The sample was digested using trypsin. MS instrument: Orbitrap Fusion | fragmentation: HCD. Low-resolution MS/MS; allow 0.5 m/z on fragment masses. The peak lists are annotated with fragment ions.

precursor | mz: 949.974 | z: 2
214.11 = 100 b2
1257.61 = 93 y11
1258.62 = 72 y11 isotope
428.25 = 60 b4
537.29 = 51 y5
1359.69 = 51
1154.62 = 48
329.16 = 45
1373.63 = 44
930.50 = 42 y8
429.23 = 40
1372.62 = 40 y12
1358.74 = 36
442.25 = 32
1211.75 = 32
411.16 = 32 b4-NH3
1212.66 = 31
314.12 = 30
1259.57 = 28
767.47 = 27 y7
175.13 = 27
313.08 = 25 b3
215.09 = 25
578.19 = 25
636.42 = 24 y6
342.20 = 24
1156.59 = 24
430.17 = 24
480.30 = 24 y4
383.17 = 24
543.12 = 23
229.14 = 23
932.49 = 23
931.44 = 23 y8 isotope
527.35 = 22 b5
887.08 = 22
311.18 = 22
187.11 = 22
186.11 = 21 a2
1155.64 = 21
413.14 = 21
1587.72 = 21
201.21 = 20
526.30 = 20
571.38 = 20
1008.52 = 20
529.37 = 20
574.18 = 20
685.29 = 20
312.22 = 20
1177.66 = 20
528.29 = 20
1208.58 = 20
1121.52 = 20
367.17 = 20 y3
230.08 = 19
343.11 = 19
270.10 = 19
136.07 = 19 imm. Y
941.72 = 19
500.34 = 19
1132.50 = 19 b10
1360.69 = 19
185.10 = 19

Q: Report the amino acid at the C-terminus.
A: Lysine (K)

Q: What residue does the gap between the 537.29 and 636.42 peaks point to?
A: The distance between the peaks is 99.13, which fits the residue mass of valine (V), 99.07.

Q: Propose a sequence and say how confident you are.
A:
1) VNVDVDPMVYMVGIGYK | 0.99

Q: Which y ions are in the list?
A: y3, y4, y5, y6, y7, y8, y11 and y12.

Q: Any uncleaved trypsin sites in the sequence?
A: None were missed.

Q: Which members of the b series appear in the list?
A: b2, b3, b4, b5 and b10.

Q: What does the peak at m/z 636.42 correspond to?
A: Ion y6 is the peak at m/z 636.42: the last 6 residues (VGIGYK), charge 1+.